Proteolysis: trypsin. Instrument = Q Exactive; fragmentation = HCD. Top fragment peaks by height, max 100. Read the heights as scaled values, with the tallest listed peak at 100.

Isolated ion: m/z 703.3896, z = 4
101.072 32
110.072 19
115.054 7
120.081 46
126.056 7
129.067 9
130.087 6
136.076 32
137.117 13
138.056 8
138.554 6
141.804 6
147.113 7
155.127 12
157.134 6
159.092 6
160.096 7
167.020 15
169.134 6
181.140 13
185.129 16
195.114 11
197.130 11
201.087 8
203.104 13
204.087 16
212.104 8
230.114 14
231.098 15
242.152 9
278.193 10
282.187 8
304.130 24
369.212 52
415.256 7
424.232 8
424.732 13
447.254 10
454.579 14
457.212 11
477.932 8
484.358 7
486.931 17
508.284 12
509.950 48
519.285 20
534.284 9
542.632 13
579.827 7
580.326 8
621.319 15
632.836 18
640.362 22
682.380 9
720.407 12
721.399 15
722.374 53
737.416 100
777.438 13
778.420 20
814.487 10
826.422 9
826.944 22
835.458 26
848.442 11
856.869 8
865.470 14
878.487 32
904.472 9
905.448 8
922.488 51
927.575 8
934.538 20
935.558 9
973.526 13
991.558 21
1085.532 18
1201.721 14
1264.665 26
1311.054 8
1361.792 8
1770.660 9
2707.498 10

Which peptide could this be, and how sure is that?
TEEQGIPR[Label:13C(6)]PLHPPPPPPVQPPQHPR[Label:13C(6)]
Confidence: confident

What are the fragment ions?
101.07 imm. Q
110.07 imm. H
181.14 y1
203.10 a2
231.10 b2
278.19 y2
369.21 y6++
415.26 y3
424.73 y7-NH3++
454.58 b12+++
486.93 b13+++
519.29 b14+++
579.83 y10++
580.33 y10++ M+1
632.84 b11++
640.36 y5
737.42 y6
778.42 b14++
826.94 b15++
848.44 y7-NH3
865.47 y7
973.53 b18++
1264.67 b11

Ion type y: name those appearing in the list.
y1, y2, y3, y5, y6, y7 and y10.

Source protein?
Apoptotic chromatin condensation inducer in the nucleus (ACIN1, Q9UKV3), residues 1108 to 1132.

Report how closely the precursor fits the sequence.
By calculation the m/z is 703.3867, which means an error of +4.1 ppm.

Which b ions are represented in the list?
b2, b11, b12, b13, b14, b15 and b18.